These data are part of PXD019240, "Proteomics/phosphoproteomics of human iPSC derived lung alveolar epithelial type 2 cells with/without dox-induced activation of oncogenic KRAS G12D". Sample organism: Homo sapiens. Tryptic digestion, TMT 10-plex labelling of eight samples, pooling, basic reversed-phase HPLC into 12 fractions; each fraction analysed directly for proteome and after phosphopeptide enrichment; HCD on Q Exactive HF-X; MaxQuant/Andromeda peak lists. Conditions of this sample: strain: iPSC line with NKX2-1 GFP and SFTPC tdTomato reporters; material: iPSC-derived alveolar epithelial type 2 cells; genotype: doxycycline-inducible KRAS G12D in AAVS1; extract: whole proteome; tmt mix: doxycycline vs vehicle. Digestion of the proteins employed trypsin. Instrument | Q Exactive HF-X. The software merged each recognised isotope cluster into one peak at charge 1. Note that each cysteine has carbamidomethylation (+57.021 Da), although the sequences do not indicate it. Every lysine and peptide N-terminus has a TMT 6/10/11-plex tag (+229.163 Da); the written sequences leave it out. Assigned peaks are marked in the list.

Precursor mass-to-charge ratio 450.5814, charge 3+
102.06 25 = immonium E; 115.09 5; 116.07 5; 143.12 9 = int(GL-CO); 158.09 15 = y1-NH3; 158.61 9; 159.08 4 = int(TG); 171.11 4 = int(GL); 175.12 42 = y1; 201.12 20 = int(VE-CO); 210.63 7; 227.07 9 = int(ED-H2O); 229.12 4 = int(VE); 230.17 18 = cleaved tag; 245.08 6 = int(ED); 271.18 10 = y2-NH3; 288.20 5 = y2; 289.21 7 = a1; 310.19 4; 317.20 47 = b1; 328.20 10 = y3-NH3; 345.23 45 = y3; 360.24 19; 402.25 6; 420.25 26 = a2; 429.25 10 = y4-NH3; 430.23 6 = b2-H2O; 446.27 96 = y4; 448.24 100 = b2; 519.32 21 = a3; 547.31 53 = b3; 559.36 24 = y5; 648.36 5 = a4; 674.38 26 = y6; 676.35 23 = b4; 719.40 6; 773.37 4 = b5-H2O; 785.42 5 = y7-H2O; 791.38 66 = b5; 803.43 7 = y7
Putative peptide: SMVEDITGLR
Assignment confidence: high, 99%
Other possibilities: n/a
PTMs: only the fixed ones
Chemical formula: C54[13C]4H101N14[15N]O19S
Mass error: +0.0 ppm
Bond coverage: 9 of 9
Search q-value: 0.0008
Species: Homo sapiens
Observed mass: 1348.722 Da
Stretches of unproven order: none